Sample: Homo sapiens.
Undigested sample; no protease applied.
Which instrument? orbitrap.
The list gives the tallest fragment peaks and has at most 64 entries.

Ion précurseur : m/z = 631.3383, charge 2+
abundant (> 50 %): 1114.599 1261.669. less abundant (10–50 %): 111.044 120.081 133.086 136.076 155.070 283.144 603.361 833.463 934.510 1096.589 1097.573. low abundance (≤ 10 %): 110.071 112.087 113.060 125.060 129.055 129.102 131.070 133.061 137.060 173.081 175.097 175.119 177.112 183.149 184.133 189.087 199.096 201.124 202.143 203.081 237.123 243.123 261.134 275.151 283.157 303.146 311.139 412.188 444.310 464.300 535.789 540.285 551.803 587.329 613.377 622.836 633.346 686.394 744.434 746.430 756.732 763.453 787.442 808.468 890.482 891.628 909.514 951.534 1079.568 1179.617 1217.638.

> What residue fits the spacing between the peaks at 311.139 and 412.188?
Between the peaks lies a gap of 101.049, matching threonine (T), for which the residue mass is 101.048.

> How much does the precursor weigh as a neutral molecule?
In daltons, 1260.662, from (m/z − 1.00728) × 2.

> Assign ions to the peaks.
112.087 -> immonium R-NH3; 120.081 -> immonium F; 136.076 -> immonium Y; 189.087 -> TS internal; 201.124 -> SI internal; 283.144 -> a2; 311.139 -> b2; 412.188 -> b3; 540.285 -> b9-NH3 2+; 633.346 -> y5-NH3; 746.430 -> y6-NH3; 763.453 -> y6; 833.463 -> y7-NH3; 934.510 -> y8-NH3; 951.534 -> y8; 1079.568 -> b9-NH3; 1096.589 -> b9; 1097.573 -> y9-NH3; 1114.599 -> y9; 1261.669 -> parent

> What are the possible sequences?
FYTSITRARF
Match probability: 0.99

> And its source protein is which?
Heat shock-related 70 kDa protein 2 (HSPA2, P54652), residues 296 to 305 (shared; other genes: 4).

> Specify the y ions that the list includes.
y6, y8 and y9.

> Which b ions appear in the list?
b2, b3 and b9.

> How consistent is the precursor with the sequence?
Theoretical m/z = 631.3380, thus error = +0.4 ppm.